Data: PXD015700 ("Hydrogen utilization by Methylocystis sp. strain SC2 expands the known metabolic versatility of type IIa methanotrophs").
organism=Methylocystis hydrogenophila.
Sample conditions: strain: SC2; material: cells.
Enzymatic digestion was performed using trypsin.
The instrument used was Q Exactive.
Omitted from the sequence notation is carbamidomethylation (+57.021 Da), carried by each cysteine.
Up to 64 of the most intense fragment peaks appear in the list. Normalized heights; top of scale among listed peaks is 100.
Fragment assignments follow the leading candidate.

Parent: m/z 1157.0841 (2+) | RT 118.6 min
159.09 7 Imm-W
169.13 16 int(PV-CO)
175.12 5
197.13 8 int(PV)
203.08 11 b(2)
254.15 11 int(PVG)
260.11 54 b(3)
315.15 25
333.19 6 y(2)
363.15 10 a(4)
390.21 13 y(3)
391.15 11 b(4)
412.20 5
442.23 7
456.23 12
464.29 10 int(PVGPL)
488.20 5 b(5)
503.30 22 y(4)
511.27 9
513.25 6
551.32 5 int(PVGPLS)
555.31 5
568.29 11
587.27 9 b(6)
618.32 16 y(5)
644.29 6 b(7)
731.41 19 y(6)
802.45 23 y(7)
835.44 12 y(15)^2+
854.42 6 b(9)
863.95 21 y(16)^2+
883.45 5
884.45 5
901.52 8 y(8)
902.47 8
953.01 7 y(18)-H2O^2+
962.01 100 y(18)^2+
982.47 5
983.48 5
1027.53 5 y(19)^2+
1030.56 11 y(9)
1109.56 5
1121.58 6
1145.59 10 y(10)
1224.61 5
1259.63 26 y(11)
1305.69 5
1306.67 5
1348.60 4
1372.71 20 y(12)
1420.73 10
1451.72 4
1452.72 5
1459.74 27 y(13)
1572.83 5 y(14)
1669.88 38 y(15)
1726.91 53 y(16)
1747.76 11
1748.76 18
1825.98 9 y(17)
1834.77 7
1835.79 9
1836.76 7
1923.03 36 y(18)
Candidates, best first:
1. MAGMPVGPLSLNDEVALDLGWK (confident, 99%)
PTMs: none; Calculated monoisotopic mass: 2312.1545 Da; Precursor mass error: -0.4 ppm; Share of listed intensity explained: 76%; Cleavages seen: 19 of 21; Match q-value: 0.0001; Observed mass: 2312.154 Da; Stretches of unproven order: M1-A2, W21-K22